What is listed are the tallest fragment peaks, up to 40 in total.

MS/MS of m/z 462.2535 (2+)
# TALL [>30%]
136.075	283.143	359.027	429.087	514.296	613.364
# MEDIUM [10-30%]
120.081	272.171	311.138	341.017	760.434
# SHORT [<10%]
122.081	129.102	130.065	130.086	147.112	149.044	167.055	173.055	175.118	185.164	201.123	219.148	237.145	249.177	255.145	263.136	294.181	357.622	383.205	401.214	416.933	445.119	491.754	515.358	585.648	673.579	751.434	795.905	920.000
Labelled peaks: imm(F) 120.081, imm(Y) 136.075, y1 175.118, y2-NH3 255.145, y2 272.171, a2 283.143, b2 311.138, y3-H2O 383.205, y3 401.214, y4 514.296, y5 613.364, y6 760.434
Likeliest peptide: YFVLEPR
Confidence in the match: 99%
Other candidates: none
Modified residues: none; Monoisotopic mass: 922.4913 Da; Explained intensity: 59%; Bonds covered: 6 of 6; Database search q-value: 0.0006

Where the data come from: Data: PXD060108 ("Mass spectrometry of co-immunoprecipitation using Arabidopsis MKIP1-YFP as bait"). This one is from Arabidopsis thaliana. Conditions of this sample: strain: Col-0; extract: anti-YFP co-immunoprecipitate. Proteins were cut into peptides with trypsin. The data come from Q Exactive. Fragment peaks have been charge-reduced to 1+ wherever their charge could be determined.